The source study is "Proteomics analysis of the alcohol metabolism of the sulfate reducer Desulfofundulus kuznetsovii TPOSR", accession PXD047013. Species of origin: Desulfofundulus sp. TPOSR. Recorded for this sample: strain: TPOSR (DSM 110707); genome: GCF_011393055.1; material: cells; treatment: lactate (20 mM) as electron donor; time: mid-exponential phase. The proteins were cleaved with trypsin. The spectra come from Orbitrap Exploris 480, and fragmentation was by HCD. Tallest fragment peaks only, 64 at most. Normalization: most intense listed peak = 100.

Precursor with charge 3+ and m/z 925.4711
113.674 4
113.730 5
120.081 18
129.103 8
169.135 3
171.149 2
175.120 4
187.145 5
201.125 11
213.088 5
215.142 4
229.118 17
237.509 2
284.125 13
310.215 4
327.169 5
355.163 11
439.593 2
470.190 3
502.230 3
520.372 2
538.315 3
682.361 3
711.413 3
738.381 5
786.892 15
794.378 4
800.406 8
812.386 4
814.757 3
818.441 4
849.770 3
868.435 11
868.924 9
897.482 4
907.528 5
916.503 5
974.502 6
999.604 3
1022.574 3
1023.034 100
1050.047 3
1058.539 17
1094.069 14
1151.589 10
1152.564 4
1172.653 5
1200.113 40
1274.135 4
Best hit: DLFPDAAPVIYPGENGLEMIREATR 90%
Chemical formula: C123H192N32O39S
Calculated monoisotopic mass: 2773.3745 Da
Matched intensity: 72%
Source protein: LarA-like N-terminal domain-containing protein (SAMN02745219_01411, A0A1M6F9H2)
Residues: 40-64
Precursor neutral mass: 2773.391 Da
Residues the ladder does not order: D1-L2, V9-I10, G13-T24
Peak annotations: 175.120: y1 +R, 738.381: y13++, 786.892: y14++ +P, 868.435: y15++ +Y, 974.502: y17++ +VI, 1023.034: y18++ +P, 1058.539: y19++ +A, 1094.069: y20++ +A, 1151.589: y21++ +D, 1200.113: y22++ +P, 800.406: y22+++, 229.118: b2 +DL, 1050.047: y19-NH3++, 201.125: a2, 213.088: internal PD, 284.125: internal PDA, 310.215: internal PVI, 355.163: internal PDAA, 120.081: Imm-F